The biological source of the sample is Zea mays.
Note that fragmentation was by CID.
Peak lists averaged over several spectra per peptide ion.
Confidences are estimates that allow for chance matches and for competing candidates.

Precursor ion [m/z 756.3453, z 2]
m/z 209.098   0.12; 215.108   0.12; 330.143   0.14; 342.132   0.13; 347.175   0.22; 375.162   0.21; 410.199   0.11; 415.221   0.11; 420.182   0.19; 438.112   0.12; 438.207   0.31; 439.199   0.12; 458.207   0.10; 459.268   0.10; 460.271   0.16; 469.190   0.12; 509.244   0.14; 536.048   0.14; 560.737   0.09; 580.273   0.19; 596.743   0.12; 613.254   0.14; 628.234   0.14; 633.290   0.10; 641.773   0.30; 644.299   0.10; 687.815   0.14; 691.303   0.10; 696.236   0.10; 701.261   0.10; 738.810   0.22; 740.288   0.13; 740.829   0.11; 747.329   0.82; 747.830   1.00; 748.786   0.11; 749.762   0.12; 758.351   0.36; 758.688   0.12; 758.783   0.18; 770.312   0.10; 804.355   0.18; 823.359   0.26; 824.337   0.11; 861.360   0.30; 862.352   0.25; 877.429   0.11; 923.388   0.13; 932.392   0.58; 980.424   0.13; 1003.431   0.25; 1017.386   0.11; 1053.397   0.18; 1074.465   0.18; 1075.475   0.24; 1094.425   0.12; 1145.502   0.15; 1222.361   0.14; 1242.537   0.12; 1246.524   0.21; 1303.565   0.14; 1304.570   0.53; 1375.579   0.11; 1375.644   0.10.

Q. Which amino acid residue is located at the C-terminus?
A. Residue: arginine (R).

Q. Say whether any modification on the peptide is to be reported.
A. The answer is no.

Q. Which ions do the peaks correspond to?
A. y4 = 459.268 | y7 +DDD = 804.355 | y8 +G = 861.360 | y9 +A = 932.392 | y10 +A = 1003.431 | y11 +A = 1074.465 | y12 +A = 1145.502 | y13 +T = 1246.524 | y14 +G = 1303.565 | y15^2 +A = 687.815 | b2 +HA = 209.098 | b5 +GTA = 438.207 | b6 +A = 509.244 | b7 +A = 580.273 | b10 +AGD = 823.359 | b12 +DD = 1053.397 | y2-NH3 = 215.108 | b5-H2O = 420.182 | b8-H2O = 633.290 | p-H2O^2 = 747.329 | p-NH3^2 = 747.830 | y8 iso1 = 862.352

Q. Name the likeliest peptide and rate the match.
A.
- HAGTAAAAGDDDVQGR (high, 99%)

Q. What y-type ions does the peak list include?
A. y4, y7, y8, y9, y10, y11, y12, y13, y14 and y15.

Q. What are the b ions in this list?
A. b2, b5, b6, b7, b10 and b12.

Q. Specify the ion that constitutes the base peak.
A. That peak, m/z 747.830, is p-NH3^2: the whole peptide after loss of ammonia.

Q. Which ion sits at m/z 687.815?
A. The peak at m/z 687.815 belongs to y15^2, i.e. the last 15 residues (AGTAAAAGDDDVQGR), charge 2+.